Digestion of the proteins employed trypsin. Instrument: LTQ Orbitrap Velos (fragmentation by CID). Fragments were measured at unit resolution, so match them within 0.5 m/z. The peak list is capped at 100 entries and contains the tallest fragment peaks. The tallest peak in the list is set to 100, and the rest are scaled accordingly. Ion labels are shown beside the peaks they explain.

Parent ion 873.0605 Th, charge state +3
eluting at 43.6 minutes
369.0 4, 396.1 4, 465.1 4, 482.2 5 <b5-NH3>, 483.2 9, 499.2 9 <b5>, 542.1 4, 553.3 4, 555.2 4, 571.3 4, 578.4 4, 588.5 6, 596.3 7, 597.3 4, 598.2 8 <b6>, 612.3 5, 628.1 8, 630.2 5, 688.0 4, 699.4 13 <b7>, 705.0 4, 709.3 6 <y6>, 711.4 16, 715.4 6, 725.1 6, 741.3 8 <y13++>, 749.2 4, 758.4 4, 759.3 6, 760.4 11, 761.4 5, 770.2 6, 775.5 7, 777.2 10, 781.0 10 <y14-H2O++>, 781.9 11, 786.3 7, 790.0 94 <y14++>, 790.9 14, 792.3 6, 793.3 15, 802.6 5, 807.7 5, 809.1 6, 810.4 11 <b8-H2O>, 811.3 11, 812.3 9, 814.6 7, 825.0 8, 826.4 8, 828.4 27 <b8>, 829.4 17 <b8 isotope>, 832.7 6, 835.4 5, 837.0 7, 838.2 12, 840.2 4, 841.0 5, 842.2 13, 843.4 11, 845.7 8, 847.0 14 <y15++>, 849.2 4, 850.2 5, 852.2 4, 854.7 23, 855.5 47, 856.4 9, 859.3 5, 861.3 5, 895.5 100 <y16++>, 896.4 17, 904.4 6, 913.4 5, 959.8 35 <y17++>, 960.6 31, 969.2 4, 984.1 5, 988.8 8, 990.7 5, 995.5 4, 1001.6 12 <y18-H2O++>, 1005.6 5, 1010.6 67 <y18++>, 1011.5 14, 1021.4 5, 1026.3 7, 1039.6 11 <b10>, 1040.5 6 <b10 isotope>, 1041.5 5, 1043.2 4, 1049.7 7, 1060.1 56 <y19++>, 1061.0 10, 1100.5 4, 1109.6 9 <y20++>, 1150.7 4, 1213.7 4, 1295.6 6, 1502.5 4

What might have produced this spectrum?
NADVVVTEPNPPENDGPYTEQM(ox)GK (almost certain)

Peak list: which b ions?
b5, b6, b7, b8 and b10.